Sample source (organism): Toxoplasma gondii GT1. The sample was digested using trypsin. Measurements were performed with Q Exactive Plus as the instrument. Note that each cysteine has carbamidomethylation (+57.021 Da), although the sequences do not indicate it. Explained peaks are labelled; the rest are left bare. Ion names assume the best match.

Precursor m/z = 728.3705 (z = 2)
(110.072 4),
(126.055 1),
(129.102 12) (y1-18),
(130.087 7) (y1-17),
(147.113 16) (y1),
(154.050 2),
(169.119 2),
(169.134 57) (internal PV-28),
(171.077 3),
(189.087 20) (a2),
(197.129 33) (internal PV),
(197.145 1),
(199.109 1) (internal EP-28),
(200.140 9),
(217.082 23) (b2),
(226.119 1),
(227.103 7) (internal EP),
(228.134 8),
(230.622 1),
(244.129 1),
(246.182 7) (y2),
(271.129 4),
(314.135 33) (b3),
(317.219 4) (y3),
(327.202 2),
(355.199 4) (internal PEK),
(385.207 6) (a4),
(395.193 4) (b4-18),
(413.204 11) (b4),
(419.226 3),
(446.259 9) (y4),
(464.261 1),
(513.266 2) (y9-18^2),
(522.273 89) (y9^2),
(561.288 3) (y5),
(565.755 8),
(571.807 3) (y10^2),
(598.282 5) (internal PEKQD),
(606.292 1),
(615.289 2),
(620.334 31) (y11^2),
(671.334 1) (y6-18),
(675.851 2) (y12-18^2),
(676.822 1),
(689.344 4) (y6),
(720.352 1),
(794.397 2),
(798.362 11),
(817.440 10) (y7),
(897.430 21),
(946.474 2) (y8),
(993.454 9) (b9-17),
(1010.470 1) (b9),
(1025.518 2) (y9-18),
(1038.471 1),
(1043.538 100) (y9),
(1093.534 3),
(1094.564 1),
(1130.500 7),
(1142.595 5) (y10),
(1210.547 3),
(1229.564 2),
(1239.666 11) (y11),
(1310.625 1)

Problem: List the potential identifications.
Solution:
* SEPVPEKQDEAVK	0.99

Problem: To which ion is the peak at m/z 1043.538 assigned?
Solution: That peak, m/z 1043.538, is y9: the last 9 residues (PEKQDEAVK), charge 1+.

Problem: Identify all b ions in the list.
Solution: b2, b3, b4 and b9.